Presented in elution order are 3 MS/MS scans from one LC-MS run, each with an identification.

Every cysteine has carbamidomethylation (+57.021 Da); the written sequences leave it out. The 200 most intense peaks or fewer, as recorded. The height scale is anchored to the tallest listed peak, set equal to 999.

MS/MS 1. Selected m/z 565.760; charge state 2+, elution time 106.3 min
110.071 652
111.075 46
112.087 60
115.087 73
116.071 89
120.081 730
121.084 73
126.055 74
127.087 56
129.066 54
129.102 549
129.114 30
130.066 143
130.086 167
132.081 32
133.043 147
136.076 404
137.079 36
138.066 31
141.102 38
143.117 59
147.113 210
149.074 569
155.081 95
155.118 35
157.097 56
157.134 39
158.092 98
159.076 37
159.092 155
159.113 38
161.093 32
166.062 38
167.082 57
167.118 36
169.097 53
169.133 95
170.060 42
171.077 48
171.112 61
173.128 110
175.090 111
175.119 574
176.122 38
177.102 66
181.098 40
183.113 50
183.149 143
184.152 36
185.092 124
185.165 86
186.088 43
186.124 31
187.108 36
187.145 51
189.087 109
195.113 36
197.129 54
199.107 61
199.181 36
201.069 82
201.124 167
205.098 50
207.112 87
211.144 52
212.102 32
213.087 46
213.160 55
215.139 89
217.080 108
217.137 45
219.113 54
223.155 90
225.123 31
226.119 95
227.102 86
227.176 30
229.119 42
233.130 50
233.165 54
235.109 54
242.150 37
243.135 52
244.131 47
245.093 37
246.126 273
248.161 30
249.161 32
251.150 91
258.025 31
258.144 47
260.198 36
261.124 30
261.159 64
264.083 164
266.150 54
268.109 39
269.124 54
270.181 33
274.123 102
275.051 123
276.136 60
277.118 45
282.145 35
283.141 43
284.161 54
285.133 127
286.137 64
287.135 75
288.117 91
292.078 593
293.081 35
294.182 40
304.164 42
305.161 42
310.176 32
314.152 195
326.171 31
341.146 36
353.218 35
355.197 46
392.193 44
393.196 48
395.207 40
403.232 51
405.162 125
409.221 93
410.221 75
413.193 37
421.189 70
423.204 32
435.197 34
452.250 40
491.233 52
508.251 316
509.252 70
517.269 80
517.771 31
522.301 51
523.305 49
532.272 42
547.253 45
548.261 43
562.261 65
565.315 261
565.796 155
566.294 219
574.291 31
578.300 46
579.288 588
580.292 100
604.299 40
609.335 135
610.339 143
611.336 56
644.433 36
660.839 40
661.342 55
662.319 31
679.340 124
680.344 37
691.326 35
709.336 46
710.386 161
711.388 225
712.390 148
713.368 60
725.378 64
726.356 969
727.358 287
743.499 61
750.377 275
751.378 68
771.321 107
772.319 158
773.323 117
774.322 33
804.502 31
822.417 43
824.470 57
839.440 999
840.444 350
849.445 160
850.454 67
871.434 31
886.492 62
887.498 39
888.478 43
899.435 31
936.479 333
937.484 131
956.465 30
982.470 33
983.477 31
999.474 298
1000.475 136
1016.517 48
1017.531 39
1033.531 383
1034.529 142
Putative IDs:
#1 MCLFAGFQ[Deamidated]R [0.99]
Mods: deamidation on Q8
Calculated monoisotopic mass: 1129.5049 Da
Taxon: Mus musculus
Neutral mass: 1129.505 Da
Explained peaks:
| m/z | ion |
|---|---|
| 112.09 | imm(R-NH3) |
| 120.08 | imm(F) |
| 121.08 | imm(F) 13C |
| 129.11 | imm(R) |
| 133.04 | imm(C(cam)) |
| 158.09 | y1-NH3 |
| 175.12 | y1 |
| 176.12 | y1 13C |
| 264.08 | a2 |
| 276.14 | int(FAG) |
| 287.14 | y2-NH3 |
| 292.08 | b2 |
| 293.08 | b2 13C |
| 304.16 | y2 |
| 405.16 | b3 |
| 421.19 | int(CLF) |
| 423.20 | int(FAGF) |
| 508.25 | y4 |
| 509.25 | y4 13C |
| 562.26 | y5-NH3 |
| 579.29 | y5 |
| 580.29 | y5 13C |
| 709.34 | y6-NH3 |
| 726.36 | y6 |
| 727.36 | y6 13C |
| 822.42 | y7-NH3 |
| 839.44 | y7 |
| 840.44 | y7 13C |
| 999.47 | y8 |
| 1000.48 | y8 13C |

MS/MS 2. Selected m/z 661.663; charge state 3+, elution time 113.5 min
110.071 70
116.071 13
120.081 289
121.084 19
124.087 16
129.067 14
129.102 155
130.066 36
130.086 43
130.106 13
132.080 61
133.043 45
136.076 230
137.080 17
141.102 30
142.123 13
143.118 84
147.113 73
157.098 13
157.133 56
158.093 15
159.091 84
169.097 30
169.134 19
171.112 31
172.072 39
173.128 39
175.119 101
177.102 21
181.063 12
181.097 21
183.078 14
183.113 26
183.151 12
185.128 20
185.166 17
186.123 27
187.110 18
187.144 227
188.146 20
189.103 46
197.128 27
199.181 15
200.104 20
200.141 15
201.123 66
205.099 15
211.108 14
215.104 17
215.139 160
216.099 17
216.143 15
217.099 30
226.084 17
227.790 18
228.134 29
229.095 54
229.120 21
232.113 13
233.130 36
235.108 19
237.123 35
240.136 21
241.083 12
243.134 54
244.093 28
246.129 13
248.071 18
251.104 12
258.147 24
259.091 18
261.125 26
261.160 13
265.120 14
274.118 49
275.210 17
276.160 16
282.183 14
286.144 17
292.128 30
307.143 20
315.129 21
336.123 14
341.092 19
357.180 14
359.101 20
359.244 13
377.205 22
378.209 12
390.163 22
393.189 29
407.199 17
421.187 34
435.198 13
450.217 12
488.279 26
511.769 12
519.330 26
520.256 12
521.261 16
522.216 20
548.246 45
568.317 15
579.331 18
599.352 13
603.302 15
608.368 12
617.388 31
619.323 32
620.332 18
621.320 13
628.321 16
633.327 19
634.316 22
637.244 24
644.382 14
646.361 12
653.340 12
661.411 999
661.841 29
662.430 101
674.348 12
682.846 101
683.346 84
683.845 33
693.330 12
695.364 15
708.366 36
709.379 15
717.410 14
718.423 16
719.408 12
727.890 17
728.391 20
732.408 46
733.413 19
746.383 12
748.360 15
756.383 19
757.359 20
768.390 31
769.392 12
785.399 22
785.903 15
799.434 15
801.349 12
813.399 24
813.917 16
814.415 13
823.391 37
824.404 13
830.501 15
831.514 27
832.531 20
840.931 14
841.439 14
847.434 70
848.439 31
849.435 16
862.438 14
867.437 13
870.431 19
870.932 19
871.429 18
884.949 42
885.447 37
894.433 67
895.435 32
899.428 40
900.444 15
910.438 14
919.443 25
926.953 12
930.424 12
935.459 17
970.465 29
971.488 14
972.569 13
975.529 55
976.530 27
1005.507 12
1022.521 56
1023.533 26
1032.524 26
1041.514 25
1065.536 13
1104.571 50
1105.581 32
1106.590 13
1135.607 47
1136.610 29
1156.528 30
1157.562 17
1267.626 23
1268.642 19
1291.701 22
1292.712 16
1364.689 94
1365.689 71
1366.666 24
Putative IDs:
#1 LENGGFPYEKDLMEAIR at M+1 [0.98]
Mods: none
Calculated monoisotopic mass: 1980.9615 Da
Taxon: Mus musculus
Neutral mass: 1981.967 Da (M+1 peak)
Explained peaks:
| m/z | ion |
|---|---|
| 120.08 | imm(F) |
| 121.08 | imm(F) 13C |
| 136.08 | imm(Y) |
| 137.08 | imm(Y) 13C |
| 158.09 | y1-NH3 |
| 175.12 | y1 |
| 215.14 | a2 |
| 216.14 | a2 13C |
| 229.10 | int(NGG) |
| 243.13 | b2 |
| 357.18 | b3 |
| 359.24 | y3 |
| 390.16 | int(PYE) |
| 488.28 | y4 |
| 619.32 | y5 |
| 620.33 | y5 13C |
| 634.32 | y10^2 |
| 682.85 | y11^2 |
| 683.35 | y11^2 13C |
| 683.85 | y11^2 13C2 |
| 732.41 | y6 |
| 733.41 | y6 13C |
| 756.38 | y12^2 |
| 813.40 | y14^2 |
| 847.43 | y7 |
| 848.44 | y7 13C |
| 849.44 | y7 13C2 |
| 870.43 | y15^2 |
| 870.93 | y15^2 13C |
| 871.43 | y15^2 13C2 |
| 975.53 | y8 |
| 976.53 | y8 13C |
| 1104.57 | y9 |
| 1105.58 | y9 13C |
| 1106.59 | y9 13C2 |
| 1267.63 | y10 |
| 1364.69 | y11 |
| 1365.69 | y11 13C |

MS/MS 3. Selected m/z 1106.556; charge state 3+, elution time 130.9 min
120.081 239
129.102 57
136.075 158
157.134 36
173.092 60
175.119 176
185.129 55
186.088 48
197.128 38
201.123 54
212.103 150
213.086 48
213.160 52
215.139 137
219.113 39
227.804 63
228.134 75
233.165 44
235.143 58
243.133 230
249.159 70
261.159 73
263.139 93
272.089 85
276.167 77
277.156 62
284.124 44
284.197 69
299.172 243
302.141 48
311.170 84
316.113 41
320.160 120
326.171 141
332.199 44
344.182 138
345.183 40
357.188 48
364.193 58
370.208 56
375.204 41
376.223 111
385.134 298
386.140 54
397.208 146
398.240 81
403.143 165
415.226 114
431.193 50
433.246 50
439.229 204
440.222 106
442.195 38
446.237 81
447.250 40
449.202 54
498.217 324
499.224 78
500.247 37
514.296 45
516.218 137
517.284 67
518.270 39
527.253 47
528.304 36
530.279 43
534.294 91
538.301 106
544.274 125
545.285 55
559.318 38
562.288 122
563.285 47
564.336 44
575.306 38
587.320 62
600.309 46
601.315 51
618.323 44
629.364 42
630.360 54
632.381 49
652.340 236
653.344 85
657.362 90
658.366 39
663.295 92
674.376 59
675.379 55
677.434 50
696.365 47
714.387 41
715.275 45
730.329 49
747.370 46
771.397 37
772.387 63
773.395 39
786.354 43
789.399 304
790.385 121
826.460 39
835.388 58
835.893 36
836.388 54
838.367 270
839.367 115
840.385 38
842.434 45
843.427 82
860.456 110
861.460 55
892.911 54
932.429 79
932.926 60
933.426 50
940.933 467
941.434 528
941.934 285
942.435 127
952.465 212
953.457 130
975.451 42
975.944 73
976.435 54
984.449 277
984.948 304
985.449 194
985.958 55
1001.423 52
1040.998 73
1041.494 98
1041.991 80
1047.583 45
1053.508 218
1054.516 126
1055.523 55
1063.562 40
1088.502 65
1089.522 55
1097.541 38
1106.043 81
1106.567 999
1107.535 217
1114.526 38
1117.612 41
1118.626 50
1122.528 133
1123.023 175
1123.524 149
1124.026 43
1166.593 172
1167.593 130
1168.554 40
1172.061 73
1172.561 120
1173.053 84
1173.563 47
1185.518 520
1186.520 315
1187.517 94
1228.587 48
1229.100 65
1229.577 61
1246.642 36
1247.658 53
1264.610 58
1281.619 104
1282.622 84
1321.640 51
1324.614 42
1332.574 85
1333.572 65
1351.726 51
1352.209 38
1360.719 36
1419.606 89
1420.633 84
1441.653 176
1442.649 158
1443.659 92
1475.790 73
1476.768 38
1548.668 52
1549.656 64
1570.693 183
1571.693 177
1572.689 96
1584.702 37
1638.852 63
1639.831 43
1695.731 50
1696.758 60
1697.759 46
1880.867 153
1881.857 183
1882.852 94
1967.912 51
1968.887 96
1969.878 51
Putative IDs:
#1 LETAFLNALVYLSPNVECDLTYHNVYTR at M+2 [0.95]
Mods: only the fixed ones
Calculated monoisotopic mass: 3314.6282 Da
Taxon: Mus musculus
Neutral mass: 3316.646 Da (M+2 peak)
Explained peaks:
| m/z | ion |
|---|---|
| 120.08 | imm(F) |
| 136.08 | imm(Y) |
| 157.13 | int(AL-CO) |
| 173.09 | int(TA) |
| 175.12 | y1 |
| 185.13 | int(AL) |
| 186.09 | int(NA) |
| 201.12 | int(LS) |
| 212.10 | int(PN) |
| 213.16 | int(LV) |
| 215.14 | a2 |
| 219.11 | int(AF) |
| 228.13 | int(LN) |
| 233.17 | int(FL-CO) |
| 235.14 | int(VY-CO) |
| 243.13 | b2 |
| 249.16 | int(YL-CO) |
| 261.16 | int(FL) |
| 263.14 | int(VY) |
| 276.17 | y2 |
| 277.16 | int(YL) |
| 284.20 | int(ALV) |
| 299.17 | int(LNA) |
| 311.17 | int(PNV) |
| 320.16 | int(TAF) |
| 326.17 | b3-H2O |
| 332.20 | int(AFL) |
| 344.18 | b3 |
| 345.18 | b3 13C |
| 375.20 | int(FLN) |
| 376.22 | int(LVY) |
| 397.21 | b4-H2O |
| 398.24 | int(NALV) |
| 433.25 | int(TAFL) |
| 439.23 | y3 |
| 446.24 | int(AFLN) |
| 449.20 | int(ETAF) |
| 516.22 | int(TYHN) |
| 527.25 | y8^2 |
| 534.29 | a5 |
| 538.30 | y4 |
| 544.27 | b5-H2O |
| 562.29 | b5 |
| 652.34 | y5 |
| 653.34 | y5 13C |
| 657.36 | b6-H2O |
| 658.37 | b6-H2O 13C |
| 715.28 | int(PNVECD) |
| 771.40 | b7-H2O |
| 772.39 | b7-NH3 |
| 773.40 | b7-NH3 13C |
| 835.39 | y13^2 |
| 835.89 | y13^2 13C |
| 836.39 | y13^2 13C2 |
| 842.43 | b8-H2O |
| 843.43 | b8-NH3 |
| 860.46 | b8 |
| 861.46 | b8 13C |
| 932.43 | y15-NH3^2 |
| 932.93 | y15-NH3^2 13C |
| 933.43 | y15-NH3^2 13C2 |
| 940.93 | y15^2 |
| 941.43 | y15^2 13C |
| 941.93 | y15^2 13C2 |
| 942.44 | y15^2 13C3 |
| 952.47 | y7 |
| 975.45 | y16-H2O^2 |
| 975.94 | y16-NH3^2 |
| 984.45 | y16^2 |
| 984.95 | y16^2 13C |
| 985.45 | y16^2 13C2 |
| 985.96 | y16^2 13C3 |
| 1041.00 | y17^2 |
| 1041.49 | y17^2 13C |
| 1041.99 | y17^2 13C2 |
| 1053.51 | y8 |
| 1054.52 | y8 13C |
| 1055.52 | y8 13C2 |
| 1122.53 | y18^2 |
| 1123.02 | y18^2 13C |
| 1123.52 | y18^2 13C2 |
| 1124.03 | y18^2 13C3 |
| 1166.59 | y9 |
| 1167.59 | y9 13C |
| 1172.06 | y19^2 |
| 1172.56 | y19^2 13C |
| 1173.05 | y19^2 13C2 |
| 1173.56 | y19^2 13C3 |
| 1228.59 | y20^2 |
| 1264.61 | y10-NH3 |
| 1281.62 | y10 |
| 1282.62 | y10 13C |
| 1441.65 | y11 |
| 1442.65 | y11 13C |
| 1443.66 | y11 13C2 |
| 1570.69 | y12 |
| 1571.69 | y12 13C |
| 1572.69 | y12 13C2 |
| 1880.87 | y15 |
| 1881.86 | y15 13C |
| 1882.85 | y15 13C2 |
| 1967.91 | y16 |

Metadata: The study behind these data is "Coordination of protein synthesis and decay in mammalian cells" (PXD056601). Material from Mus musculus was analysed. Digestion of the proteins employed trypsin. MS instrument: Orbitrap Exploris 480 | fragmentation: HCD.